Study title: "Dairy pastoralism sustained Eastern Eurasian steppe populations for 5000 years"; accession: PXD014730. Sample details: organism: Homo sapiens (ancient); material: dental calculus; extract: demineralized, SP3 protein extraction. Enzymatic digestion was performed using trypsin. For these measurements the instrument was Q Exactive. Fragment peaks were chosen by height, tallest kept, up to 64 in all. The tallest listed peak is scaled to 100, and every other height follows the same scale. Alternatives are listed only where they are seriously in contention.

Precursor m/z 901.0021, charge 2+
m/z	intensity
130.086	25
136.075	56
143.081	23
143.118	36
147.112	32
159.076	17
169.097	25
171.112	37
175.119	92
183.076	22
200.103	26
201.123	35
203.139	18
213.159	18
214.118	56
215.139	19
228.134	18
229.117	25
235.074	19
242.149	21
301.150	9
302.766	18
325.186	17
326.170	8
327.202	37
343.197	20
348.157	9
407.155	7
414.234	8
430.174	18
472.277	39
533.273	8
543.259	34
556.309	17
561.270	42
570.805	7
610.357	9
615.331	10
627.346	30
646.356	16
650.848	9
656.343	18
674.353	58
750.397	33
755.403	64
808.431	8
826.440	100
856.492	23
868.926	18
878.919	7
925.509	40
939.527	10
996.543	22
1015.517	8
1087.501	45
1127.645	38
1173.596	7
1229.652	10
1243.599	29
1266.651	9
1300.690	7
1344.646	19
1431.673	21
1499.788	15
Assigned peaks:
  203.139 y_2 +AL
  1127.645 y_12
  143.081 b_2 +AA
  214.118 b_3 +A
  327.202 b_4 +L
  414.234 b_5 +S
  561.270 b_6 +M[Oxidation]
  674.353 b_7 +I
  1229.652 b_13
  615.331 b_13++
  1300.690 b_14 +A
  650.848 b_14++
  1499.788 b_16 +QA
  750.397 b_16++
  543.259 b_6-H2O
  610.357 b_7-CH4SO
  656.343 b_7-H2O
  570.805 b_12-H2O++
  826.440 b_18-H2O++
  533.273 a_6
  646.356 a_7
  200.103 internal GAA
  242.149 internal AVA
  301.150 internal TGAA
  343.197 internal AALS
  348.157 internal LSM[Oxidation]
  556.309 internal PTKTGA
Peptide candidates:
  AAALSM[Oxidation]IPTKTGAAQAVAL, high
Calculated mass: 1799.9815 Da
Share of listed intensity explained: 41%
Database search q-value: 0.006
Measured neutral mass: 1799.990 Da
Termini: one end was not made by the enzyme